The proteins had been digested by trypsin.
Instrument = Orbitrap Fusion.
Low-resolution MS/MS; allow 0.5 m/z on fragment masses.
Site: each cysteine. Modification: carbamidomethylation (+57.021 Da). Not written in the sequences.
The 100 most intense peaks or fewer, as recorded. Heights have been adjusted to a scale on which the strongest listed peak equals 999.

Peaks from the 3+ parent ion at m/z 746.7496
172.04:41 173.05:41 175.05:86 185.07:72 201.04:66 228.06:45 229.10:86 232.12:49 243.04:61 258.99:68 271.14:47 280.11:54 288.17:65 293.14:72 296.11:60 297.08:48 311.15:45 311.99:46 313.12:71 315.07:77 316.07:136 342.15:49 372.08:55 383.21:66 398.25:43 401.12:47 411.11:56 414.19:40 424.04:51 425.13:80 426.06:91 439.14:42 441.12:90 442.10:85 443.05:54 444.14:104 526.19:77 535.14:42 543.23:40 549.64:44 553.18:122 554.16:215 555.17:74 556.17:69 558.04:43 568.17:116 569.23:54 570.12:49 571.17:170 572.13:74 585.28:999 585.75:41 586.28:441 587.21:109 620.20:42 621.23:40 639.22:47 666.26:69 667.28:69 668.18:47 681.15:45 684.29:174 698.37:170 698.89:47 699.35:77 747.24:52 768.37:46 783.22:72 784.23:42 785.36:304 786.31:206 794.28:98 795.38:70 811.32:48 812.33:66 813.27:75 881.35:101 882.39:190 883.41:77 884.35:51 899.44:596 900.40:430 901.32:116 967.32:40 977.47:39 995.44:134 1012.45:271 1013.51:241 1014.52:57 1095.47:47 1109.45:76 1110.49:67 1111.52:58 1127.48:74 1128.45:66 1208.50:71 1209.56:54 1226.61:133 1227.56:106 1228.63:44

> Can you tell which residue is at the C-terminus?
It is arginine (R).

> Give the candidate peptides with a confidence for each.
QALEEIQSLDVINSIPSILR
Confidence: 99%
Other candidates: nothing close

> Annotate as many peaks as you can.
y1 +R at 175.05 | y2 +L at 288.17 | y3 +I at 401.12 | y5 +PS at 585.28 | y6 +I at 698.37 | y7 +S at 785.36 | y8 +N at 899.44 | b3 +QAL at 313.12 | b5 +EE at 571.17 | b6 +I at 684.29 | b7 +Q at 812.33 | b10 +SLD at 1127.48 | y2-NH3 at 271.14 | y3-H2O at 383.21 | y5-NH3 at 568.17 | y7-NH3 at 768.37 | b3-NH3 at 296.11 | b4-NH3 at 425.13 | b5-H2O at 553.18 | b5-NH3 at 554.16 | b6-H2O at 666.26 | b6-NH3 at 667.28 | b7-H2O at 794.28 | b8-H2O at 881.35 | b10-H2O at 1109.45 | a2 at 172.04 | y8-NH3 or b8-NH3 at 882.39 | b9-NH3 or y9-NH3 at 995.44 | b9 or y9 at 1012.45 | y11 or b11 at 1226.61 | y5-NH3 iso1 at 569.23 | b5 iso1 at 572.13 | y8 iso1 at 900.40 | b10 iso1 at 1128.45

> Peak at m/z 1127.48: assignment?
The peak at m/z 1127.48 is the ion b10, which here means the first 10 residues (QALEEIQSLD), charge 1+.